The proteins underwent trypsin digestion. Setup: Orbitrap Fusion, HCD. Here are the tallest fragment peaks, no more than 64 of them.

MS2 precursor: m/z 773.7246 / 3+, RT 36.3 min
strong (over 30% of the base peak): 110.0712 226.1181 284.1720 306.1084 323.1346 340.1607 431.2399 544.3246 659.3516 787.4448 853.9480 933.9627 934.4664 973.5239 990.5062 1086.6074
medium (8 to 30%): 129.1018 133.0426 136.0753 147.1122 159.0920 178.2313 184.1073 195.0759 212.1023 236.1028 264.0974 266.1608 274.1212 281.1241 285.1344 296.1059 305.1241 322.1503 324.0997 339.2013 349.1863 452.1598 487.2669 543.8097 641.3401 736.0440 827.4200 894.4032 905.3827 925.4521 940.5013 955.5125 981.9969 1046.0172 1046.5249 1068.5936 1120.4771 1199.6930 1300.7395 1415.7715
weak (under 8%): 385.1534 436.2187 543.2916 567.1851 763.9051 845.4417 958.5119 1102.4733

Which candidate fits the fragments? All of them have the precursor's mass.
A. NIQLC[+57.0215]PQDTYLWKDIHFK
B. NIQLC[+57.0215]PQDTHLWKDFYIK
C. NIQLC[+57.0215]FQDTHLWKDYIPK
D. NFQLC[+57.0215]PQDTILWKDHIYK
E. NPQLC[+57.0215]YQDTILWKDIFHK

Candidate E, NPQLC[+57.0215]YQDTILWKDIFHK. Matching the b and y ions to the spectrum gives 10 for A, 2 for B, 2 for C, 1 for D and 19 for E.

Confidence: high
Fragment annotation: y1 147.1122, y2 284.1720, y3 431.2399, y4 544.3246, y5 659.3516, y6 787.4448, y7 973.5239, y7^2 487.2669, y8 1086.6074, y8^2 543.8097, y9 1199.6930, y10 1300.7395, y11 1415.7715, y13^2 853.9480, y14^2 933.9627, y15^2 990.5062, b2 212.1023, b3 340.1607, b9 1120.4771, y1-H2O 129.1018, y2-H2O 266.1608, y5-H2O 641.3401, y7-H2O 955.5125, y8-H2O 1068.5936, y12-NH3^2 763.9051, y13-NH3^2 845.4417, y14-NH3^2 925.4521, y15-NH3^2 981.9969, y16-NH3^2 1046.0172, b2-NH3 195.0759, b3-H2O 322.1503, b3-NH3 323.1346, b4-NH3 436.2187, a2 184.1073, int PQ 226.1181, int LC[+57.0215] 274.1212, int FH 285.1344, int C[+57.0215]Y-CO 296.1059, int C[+57.0215]Y 324.0997, int PQL 339.2013, int C[+57.0215]YQ 452.1598, int LWKD 543.2916, int C[+57.0215]YQD 567.1851, imm(H) 110.0712, imm(C(cam)) 133.0426, imm(Y) 136.0753, imm(W) 159.0920, y14^2 iso1 934.4664, y16-NH3^2 iso1 1046.5249